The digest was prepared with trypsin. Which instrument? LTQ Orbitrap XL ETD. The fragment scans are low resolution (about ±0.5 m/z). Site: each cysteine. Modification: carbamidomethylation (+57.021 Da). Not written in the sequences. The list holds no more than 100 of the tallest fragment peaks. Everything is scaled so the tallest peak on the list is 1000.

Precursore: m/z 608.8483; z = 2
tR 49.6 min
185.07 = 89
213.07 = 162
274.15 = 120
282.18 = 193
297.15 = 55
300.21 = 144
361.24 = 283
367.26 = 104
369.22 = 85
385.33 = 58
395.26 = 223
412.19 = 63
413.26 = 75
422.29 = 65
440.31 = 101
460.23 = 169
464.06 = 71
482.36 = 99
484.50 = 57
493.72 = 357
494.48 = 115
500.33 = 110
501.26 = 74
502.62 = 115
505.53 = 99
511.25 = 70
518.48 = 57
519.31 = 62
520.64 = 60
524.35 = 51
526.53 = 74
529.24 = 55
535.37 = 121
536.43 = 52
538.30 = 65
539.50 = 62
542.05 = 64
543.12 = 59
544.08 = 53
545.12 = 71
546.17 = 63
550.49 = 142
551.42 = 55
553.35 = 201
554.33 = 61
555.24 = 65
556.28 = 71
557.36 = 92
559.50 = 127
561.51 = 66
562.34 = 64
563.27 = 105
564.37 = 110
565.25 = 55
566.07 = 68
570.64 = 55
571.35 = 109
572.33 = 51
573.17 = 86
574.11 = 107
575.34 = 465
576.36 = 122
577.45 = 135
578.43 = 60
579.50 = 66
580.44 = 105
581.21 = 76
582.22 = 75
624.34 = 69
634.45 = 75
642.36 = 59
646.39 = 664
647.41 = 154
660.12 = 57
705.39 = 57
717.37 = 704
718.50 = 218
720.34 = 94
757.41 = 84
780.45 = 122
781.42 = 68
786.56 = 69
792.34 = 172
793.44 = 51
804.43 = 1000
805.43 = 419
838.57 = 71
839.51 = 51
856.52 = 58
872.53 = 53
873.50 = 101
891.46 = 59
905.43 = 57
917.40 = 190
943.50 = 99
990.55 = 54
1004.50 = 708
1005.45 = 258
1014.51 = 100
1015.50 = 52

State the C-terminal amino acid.
Arginine, written R.

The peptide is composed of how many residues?
A total of 12 residues.

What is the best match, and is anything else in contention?
VLSLSAADVSVR
P(correct): 99%

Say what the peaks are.
185.07 is a2, 213.07 is b2, 274.15 is y2, 282.18 is b3-H2O, 300.21 is b3, 361.24 is y3, 385.33 is a4, 395.26 is b4-H2O, 413.26 is b4, 460.23 is y4, 482.36 is b5-H2O, 493.72 is y10-H2O^2+, 500.33 is b5, 553.35 is b6-H2O, 554.33 is b6-H2O 13C, 559.50 is y11^2+, 571.35 is b6, 572.33 is b6 13C, 575.34 is y5, 576.36 is y5 13C, 624.34 is b7-H2O, 642.36 is b7, 646.39 is y6, 647.41 is y6 13C, 717.37 is y7, 718.50 is y7 13C, 757.41 is b8, 804.43 is y8, 805.43 is y8 13C, 856.52 is b9, 917.40 is y9, 943.50 is b10, 1004.50 is y10, 1005.45 is y10 13C

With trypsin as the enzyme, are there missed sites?
None.

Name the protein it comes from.
Transmembrane protein (TCDM_14196, V5B239), residues 72 to 83.

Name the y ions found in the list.
y2, y3, y4, y5, y6, y7, y8, y9, y10 and y11.

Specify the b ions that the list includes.
b2, b3, b4, b5, b6, b7, b8, b9 and b10.